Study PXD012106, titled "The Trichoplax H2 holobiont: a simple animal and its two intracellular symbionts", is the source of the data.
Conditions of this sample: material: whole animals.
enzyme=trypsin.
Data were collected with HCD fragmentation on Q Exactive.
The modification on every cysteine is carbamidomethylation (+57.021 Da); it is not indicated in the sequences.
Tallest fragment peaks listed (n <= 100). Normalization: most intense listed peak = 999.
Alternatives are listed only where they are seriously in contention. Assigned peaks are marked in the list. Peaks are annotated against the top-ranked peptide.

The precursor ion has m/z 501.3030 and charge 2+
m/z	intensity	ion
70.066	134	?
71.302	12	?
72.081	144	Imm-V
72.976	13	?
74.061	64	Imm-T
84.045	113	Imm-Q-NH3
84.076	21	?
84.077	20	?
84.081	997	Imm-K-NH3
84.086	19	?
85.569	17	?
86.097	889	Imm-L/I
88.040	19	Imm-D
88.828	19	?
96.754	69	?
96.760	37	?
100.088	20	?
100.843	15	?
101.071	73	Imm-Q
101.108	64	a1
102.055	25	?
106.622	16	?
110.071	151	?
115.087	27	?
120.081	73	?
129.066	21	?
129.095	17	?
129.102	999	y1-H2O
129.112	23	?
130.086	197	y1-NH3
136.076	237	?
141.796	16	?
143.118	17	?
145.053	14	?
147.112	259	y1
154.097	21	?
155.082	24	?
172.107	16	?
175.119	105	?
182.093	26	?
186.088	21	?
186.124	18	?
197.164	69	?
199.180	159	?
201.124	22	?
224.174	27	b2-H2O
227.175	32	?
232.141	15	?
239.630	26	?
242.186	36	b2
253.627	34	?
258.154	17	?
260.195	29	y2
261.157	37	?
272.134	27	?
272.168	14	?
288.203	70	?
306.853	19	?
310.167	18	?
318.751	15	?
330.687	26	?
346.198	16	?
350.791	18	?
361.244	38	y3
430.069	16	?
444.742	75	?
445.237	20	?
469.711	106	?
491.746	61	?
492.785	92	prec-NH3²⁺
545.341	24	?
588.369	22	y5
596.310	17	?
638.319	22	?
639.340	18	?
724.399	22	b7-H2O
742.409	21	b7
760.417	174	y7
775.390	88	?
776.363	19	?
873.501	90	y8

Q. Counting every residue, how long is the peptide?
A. 9 residues in total.

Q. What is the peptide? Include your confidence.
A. KLGDQVTIK
Certainty: 0.99